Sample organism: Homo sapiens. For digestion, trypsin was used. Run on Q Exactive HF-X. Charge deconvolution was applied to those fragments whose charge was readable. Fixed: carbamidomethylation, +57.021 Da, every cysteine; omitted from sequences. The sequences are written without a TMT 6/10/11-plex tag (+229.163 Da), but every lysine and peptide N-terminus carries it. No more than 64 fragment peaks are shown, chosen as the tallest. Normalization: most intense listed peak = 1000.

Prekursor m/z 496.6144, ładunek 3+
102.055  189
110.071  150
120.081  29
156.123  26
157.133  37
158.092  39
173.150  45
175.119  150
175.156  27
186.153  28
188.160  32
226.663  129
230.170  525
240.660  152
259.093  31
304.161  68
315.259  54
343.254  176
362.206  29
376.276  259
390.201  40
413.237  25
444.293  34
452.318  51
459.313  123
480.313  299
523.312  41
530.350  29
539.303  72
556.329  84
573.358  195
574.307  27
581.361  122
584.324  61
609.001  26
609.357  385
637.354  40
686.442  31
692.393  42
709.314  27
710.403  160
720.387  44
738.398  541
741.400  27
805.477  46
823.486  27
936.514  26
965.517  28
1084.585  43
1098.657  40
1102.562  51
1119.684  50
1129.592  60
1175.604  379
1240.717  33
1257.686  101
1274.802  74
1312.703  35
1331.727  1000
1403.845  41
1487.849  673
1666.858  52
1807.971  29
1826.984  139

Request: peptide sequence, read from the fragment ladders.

Converting the precursor at m/z 496.6144 (3+) to neutral mass gives 1486.821 Da.

y-ion series, C-terminus onward, starting at 19.018 (water plus a proton):
y1 376.276: +357.258 = K(+229.16)
y2 523.312: +147.036 = M(+15.99)
y3 637.354: +114.042 = N
MH+ exceeds the last y ion by 850.47, corresponding to residues left unassigned

b-ion ladder, read starting at the N-terminus, from a single proton (1.007):
b1 343.254: +342.247 = L/I with the terminal +229.16
b2 480.313: +137.059 = H
b3 609.357: +129.044 = E
b4 738.398: +129.041 = E
b6 965.517: +227.119 = perhaps A + R, or L/I + N, or Q + V (order unknown)
Step from the last b ion to MH+ less water: 504.30 = perhaps K(+229.16) + M(+15.99) (order unknown)

Across the two ladders, b 738.398 to the complement of y 637.354: 113.08 = L/I

The peptide comes out as LHEEINM(+15.99)K, calculated mass 1486.822 Da. These steps cannot tell L from I.

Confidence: 0.99
Peak annotations: {"imm(E)": 102.06, "imm(H)": 110.07, "cleaved tag": 230.17, "b2++": 240.66, "a1": 315.26, "b1": 343.25, "y1": 376.28, "a2": 452.32, "y2-CH4SO": 459.31, "b2": 480.31, "y2": 523.31, "y3-CH4SO": 573.36, "a3": 581.36, "b3": 609.36, "y3": 637.35, "y4-CH4SO": 686.44, "a4": 710.40, "b4-H2O": 720.39, "b4": 738.40, "b6": 965.52}